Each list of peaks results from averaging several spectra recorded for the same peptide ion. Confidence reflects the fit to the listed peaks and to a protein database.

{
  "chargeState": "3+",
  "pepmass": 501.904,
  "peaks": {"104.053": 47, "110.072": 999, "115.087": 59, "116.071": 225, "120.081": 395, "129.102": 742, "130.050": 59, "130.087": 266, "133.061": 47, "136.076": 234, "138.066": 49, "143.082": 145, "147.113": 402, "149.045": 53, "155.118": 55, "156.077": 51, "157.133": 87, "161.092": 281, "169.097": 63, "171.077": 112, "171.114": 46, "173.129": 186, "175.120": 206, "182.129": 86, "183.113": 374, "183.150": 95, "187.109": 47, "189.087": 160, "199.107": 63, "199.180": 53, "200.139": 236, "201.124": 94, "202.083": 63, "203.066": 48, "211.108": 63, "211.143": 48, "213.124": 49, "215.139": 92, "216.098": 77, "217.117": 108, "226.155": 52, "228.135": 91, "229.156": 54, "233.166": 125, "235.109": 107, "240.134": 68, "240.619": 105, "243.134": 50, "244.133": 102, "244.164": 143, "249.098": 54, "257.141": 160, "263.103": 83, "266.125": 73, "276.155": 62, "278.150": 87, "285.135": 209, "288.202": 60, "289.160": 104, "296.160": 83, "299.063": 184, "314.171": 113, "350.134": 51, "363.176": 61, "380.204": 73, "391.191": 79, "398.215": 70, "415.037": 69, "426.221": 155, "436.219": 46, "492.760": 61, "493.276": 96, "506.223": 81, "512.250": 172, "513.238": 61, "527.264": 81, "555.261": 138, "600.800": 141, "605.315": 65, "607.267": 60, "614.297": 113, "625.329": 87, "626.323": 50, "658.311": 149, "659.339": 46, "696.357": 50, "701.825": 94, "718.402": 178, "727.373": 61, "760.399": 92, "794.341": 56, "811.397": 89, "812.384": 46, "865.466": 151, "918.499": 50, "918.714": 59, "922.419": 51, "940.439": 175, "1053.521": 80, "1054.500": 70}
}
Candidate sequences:
- TSDFIESREYEK	0.99
Formula: C65H98N16O25
Calculated mass: 1502.6889 Da
Intensity explained: 30%
Protein's organism: Escherichia coli
Ions assigned: {"imm(F)": 120.081, "y1-18": 129.102, "y1-17": 130.087, "imm(Y)": 136.076, "y1": 147.113, "a2": 161.092, "b2-18": 171.077, "b2": 189.087, "y3-18^2": 211.108, "y2": 276.155, "internal SDF": 350.134, "y8^2": 527.264, "y9^2": 600.800, "y10^2": 658.311, "y11^2": 701.825, "y6": 811.397, "y7-18": 922.419, "y7": 940.439, "y8": 1053.521}

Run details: The sample was obtained from Escherichia coli. How were the ions fragmented? By HCD.